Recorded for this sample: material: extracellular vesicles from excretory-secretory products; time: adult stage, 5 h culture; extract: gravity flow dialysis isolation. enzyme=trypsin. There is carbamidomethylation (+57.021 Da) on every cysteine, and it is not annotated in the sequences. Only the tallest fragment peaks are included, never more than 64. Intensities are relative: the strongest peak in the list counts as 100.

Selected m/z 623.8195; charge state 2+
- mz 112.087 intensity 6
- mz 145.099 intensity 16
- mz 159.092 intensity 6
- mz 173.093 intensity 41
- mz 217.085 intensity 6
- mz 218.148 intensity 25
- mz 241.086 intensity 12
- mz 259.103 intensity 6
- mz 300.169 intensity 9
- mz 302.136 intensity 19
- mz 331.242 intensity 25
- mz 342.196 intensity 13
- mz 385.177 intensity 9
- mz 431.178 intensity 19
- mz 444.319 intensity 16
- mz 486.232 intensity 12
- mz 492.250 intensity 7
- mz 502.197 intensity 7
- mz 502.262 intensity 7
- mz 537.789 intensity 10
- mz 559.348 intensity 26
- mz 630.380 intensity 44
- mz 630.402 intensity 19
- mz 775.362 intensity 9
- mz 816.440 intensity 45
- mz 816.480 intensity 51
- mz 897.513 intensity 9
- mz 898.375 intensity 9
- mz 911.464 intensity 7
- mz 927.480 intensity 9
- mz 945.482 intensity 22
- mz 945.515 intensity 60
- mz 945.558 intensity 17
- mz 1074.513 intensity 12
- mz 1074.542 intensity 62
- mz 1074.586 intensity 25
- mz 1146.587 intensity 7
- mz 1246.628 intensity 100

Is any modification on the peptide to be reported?
No reportable modification.

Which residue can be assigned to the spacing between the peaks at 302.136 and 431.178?
Gap of 129.042 observed, consistent with residue mass 129.043 for glutamate (E).

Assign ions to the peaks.
218.148 is y2 +AK, 444.319 is y4 +LI, 559.348 is y5 +D, 630.380 is y6 +A, 945.515 is y8 +EW, 1074.542 is y9 +E, 173.093 is b2 +TA, 302.136 is b3 +E, 431.178 is b4 +E, 927.480 is y8-H2O, 145.099 is a2, 1246.628 is prec, 486.232 is int. WADL, 502.197 is int. EWAD, 159.092 is imm W

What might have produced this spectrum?
TAEEWADLIAK [0.99]

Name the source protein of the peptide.
Vacuolar protein-sorting-associated protein 25 (D915_000441, A0A4E0S3C8), residues 106 to 116.

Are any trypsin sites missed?
None present.